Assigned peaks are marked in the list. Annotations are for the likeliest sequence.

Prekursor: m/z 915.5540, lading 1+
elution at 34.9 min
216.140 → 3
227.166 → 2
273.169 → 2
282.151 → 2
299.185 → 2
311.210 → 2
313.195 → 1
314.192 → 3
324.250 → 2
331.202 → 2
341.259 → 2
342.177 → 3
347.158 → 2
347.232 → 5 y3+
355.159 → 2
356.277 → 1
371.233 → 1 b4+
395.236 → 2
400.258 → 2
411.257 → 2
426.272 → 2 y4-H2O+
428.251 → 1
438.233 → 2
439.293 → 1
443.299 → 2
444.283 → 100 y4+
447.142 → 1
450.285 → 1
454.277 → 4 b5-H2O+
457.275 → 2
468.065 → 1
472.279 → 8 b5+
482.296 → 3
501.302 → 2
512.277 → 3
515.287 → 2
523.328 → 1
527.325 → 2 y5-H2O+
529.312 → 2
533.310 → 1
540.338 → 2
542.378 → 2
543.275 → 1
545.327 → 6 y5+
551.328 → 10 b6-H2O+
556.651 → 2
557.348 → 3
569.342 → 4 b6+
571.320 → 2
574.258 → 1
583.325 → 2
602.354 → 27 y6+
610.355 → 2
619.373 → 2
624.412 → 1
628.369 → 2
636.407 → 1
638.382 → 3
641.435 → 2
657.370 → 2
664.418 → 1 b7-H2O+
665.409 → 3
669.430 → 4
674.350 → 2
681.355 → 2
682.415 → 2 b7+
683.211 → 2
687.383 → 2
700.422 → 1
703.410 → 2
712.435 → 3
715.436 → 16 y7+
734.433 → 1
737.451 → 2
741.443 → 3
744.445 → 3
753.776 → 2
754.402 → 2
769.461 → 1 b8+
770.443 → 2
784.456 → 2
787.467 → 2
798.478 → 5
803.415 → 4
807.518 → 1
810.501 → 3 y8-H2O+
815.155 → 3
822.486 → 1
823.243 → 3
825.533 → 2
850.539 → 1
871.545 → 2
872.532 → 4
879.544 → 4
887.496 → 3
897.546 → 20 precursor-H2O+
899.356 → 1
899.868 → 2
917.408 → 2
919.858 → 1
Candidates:
  SILGTPLSK (confident, 99%)
Monoisotopic mass: 914.5437 Da
Mass error: +3.3 ppm
Cleavages seen: 7 of 8
Observed mass: 914.547 Da

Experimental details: Biological source: Homo sapiens. The study asks how interferon-alpha changes the HLA class I peptide repertoire presented by pancreatic beta cells, relevant to type 1 diabetes. This dataset holds the validation arm: HLA-I-bound peptides eluted from untreated primary human islet preparations from two non-diabetic donors, each injected twice. Experimental condition: material: pancreatic islets; clinical group: non-diabetic donor; treatment: none (untreated); extract: HLA class I-bound peptides (W6/32 immunoprecipitation). There was no protease digestion in this experiment. The data come from timsTOF SCP.